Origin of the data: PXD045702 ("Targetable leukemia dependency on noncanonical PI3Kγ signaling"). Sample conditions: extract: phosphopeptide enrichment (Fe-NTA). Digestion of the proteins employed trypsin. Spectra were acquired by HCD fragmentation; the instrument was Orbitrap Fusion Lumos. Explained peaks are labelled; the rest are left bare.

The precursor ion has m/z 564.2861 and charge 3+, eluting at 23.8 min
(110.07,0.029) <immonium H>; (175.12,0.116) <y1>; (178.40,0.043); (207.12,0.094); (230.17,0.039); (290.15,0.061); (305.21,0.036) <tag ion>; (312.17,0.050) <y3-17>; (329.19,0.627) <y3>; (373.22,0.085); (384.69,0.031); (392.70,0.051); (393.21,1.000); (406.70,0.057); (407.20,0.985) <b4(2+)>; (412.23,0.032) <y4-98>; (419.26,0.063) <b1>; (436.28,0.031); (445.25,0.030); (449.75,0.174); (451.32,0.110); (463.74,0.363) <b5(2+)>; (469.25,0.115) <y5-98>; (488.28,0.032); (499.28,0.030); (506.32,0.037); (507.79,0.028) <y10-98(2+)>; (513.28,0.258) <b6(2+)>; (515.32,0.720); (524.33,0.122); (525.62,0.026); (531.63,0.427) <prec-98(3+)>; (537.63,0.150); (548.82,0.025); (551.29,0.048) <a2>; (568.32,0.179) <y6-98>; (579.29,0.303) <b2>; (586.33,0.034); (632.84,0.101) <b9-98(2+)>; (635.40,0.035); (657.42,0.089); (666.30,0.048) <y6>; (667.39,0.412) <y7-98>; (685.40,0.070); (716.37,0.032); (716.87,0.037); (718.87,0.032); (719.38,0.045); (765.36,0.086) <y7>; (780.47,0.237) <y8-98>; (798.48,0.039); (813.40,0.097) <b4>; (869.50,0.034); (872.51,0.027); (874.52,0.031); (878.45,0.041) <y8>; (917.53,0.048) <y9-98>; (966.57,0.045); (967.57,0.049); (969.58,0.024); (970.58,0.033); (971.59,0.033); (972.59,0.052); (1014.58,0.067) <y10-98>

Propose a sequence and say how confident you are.
[TMTpro]-NC[Carbamidomethyl]PHIVVGT[Phospho]PGR
Conf.: 99%

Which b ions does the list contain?
b1, b2, b4, b5 and b6.

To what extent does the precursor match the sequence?
Against the calculated m/z of 564.2855, the error is +1.1 ppm.

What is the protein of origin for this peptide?
Spliceosome RNA helicase DDX39B (DDX39B, Q13838), residues 164 to 175.

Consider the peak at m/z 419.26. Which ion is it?
m/z 419.26 is due to b1, that is, the first residue (N), charge 1+.